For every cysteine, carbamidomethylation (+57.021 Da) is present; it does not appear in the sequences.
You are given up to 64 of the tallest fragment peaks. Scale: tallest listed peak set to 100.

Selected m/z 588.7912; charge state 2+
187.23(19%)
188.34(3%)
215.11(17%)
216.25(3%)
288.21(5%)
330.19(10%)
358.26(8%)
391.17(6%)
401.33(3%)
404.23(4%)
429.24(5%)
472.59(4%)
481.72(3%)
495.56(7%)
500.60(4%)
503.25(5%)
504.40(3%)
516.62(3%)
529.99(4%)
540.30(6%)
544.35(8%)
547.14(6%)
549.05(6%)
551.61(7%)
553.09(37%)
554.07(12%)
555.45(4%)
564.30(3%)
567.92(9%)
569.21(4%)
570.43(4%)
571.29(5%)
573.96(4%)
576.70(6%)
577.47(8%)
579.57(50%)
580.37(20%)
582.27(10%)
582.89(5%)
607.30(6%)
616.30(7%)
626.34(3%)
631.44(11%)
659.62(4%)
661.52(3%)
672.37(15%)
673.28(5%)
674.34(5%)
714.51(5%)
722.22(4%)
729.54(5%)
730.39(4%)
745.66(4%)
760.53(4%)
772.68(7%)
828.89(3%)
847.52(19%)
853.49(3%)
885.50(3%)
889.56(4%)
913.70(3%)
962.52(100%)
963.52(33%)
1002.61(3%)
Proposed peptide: TLDSEDDILR
ID confidence: 99%
Alternative assignments: none close
Modified residues: none
Calculated monoisotopic mass: 1175.5670 Da
Intensity explained: 47%
Backbone bonds with an ion: 7 of 9
Protein: Glutamyl-tRNA reductase (hemA, A0ABT5UPQ9)
Observed mass: 1175.568 Da
Order not fixed by the main ion series: T1-L2
Matched peaks: [(187.23, "a2+"), (215.11, "b2+"), (288.21, "y2+"), (330.19, "b3+"), (401.33, "y3+"), (579.57, "parent-H2O++"), (631.44, "y5+"), (760.53, "y6+"), (847.52, "y7+"), (889.56, "b8+"), (962.52, "y8+"), (963.52, "y8+ isotope"), (1002.61, "b9+")]

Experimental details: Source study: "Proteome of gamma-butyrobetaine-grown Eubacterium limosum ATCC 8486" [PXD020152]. Species sampled: Eubacterium limosum. Digestion: trypsin. Acquired on Orbitrap Fusion. Low-resolution MS/MS; allow 0.5 m/z on fragment masses.